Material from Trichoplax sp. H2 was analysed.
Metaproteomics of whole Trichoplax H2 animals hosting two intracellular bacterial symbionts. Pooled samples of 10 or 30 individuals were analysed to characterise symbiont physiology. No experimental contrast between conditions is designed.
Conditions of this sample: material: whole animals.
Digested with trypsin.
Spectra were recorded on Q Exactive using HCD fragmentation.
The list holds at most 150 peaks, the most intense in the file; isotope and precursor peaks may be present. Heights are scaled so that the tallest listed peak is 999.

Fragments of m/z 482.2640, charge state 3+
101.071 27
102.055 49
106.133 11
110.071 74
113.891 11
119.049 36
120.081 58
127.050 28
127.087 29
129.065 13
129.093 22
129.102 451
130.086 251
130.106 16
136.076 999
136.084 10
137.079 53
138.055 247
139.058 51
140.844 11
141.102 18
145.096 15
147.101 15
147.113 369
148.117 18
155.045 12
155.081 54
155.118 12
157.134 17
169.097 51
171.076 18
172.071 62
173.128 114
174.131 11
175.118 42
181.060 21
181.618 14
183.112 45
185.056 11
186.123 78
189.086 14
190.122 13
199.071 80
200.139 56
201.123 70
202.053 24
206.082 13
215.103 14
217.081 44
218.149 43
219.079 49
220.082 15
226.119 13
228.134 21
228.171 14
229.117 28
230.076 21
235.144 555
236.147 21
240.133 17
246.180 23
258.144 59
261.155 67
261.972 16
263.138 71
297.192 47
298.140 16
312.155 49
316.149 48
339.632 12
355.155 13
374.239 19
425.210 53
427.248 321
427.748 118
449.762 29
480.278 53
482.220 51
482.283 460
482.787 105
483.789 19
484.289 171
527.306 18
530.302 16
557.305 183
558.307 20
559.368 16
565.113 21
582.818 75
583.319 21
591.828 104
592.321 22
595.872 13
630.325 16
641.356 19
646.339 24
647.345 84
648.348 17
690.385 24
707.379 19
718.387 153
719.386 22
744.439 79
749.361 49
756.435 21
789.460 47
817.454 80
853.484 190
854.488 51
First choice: YVESLPAKPNQAK
Certainty: 99%
Precursor mass error: -1.4 ppm
Share of listed intensity explained: 58%
Bond coverage: 8 of 12
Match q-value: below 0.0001
Measured neutral mass: 1443.770 Da
Order not fixed by the main ion series: S4-L5, A7-K8, P9-Q11
Explained peaks:
mz,ion
136.08,immonium Y
235.14,a2
129.10,y1-H2O
147.11,y1
427.25,y8^2+
130.09,y1-NH3
853.48,y8
557.31,y5
427.75,y8^2+ 13C
591.83,y11^2+
199.07,int(ES-H2O)
582.82,y11-H2O^2+
263.14,b2
201.12,y2-NH3
200.14,y2-H2O
137.08,immonium Y 13C
854.49,y8 13C
169.10,int(PA)
102.06,immonium E
316.15,int(VES)
297.19,int(PAK)
217.08,int(ES)
218.15,y2
229.12,int(VE)
101.07,immonium Q
756.44,y7
236.15,a2 13C
583.32,y11-H2O^2+ 13C
558.31,y5 13C
641.36,y12^2+
148.12,y1 13C
141.10,int(PA-CO)
527.31,y10^2+
298.14,int(VES-H2O)
130.11,y1-H2O 13C
189.09,int(ES-CO)